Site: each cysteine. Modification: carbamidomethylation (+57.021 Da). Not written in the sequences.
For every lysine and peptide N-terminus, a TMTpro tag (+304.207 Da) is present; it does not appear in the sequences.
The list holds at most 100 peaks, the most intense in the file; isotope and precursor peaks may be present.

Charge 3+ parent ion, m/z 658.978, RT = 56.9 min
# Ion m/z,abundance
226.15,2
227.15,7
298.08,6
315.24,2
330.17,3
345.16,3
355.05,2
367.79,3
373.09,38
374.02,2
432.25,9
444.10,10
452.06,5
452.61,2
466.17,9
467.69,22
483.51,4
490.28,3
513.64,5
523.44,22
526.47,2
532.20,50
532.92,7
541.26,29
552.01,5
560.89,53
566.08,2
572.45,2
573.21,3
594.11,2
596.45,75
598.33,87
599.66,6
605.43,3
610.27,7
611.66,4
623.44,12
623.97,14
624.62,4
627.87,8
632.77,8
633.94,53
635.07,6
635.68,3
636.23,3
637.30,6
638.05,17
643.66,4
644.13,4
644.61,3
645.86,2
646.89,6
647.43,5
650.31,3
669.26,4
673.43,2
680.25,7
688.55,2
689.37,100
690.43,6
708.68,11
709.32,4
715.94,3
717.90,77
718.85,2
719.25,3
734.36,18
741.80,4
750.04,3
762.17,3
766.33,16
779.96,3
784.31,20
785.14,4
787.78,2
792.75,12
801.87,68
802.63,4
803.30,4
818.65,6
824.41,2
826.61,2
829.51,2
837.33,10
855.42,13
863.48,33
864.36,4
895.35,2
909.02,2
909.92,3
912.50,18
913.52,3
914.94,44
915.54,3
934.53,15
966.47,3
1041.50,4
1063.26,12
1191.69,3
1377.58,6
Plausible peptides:
1. SN[+0.9840]QVEAEGADAGPAPEAG, high
2. SNQ[+0.9840]VEAEGADAGPAPEAG, very low
Modified residues: deamidation on N2
Molecular formula: C75[13C]7H128N20[15N]2O34
Calculated monoisotopic mass: 1973.9139 Da
Cleavages seen: 12 of 17
From protein: Peripherin-2 (Prph2, P15499)
Taxon: Mus musculus
Neutral mass: 1973.912 Da
Order not fixed by the main ion series: S1-V4, P15-E16, A17-G18
Annotated peaks for the leading candidate: 373.09 y_4 | 374.02 y_4 13C | 432.25 b_5 2+ | 444.10 y_5 | 467.69 b_6 2+ | 490.28 b_2-NH3 | 541.26 y_6 | 560.89 b_8 2+ | 596.45 b_9 2+ | 598.33 y_7 | 669.26 y_8 | 689.37 b_11 2+ | 717.90 b_12 2+ | 734.36 b_4 | 766.33 b_13 2+ or y_9-H2O | 784.31 y_9 | 785.14 y_9 13C | 801.87 b_14 2+ | 855.42 y_10 | 863.48 b_5 | 864.36 b_5 13C | 912.50 y_11 | 913.52 y_11 13C | 914.94 b_16 2+ | 934.53 b_6 | 1041.50 y_12 | 1191.69 b_9 | 1377.58 b_11

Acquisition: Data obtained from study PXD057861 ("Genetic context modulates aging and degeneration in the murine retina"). The analysed material came from Mus musculus. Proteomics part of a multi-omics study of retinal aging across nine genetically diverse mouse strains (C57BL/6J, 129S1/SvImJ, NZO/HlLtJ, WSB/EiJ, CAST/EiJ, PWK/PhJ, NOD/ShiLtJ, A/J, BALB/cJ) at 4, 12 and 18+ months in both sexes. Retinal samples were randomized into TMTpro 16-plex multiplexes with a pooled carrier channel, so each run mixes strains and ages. Recorded for this sample: material: retina; mixed conditions: nine mouse strains at 4, 12 and 18 months, both sexes, plus pooled carrier channel. Enzyme: trypsin. The spectra come from Orbitrap Eclipse, and fragmentation was by CID. MS2 resolution: low (0.5 m/z tolerance).